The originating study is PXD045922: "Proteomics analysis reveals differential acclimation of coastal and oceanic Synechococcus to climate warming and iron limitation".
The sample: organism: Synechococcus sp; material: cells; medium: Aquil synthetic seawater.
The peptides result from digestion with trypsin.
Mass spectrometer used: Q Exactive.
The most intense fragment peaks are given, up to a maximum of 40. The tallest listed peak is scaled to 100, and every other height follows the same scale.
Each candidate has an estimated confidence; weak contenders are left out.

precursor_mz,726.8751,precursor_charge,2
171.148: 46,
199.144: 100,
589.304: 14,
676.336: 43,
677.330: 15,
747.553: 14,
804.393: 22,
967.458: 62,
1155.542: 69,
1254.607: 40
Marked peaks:
ion	m/z
y7	589.304
y8	676.336
y9	804.393
y10	967.458
y12	1155.542
y13	1254.607
b2	199.144
a2	171.148
Ranking:
1. VVVSTYQSASGAGAR | 0.99
Formula: C61H101N19O22
Calculated monoisotopic mass: 1451.7369 Da
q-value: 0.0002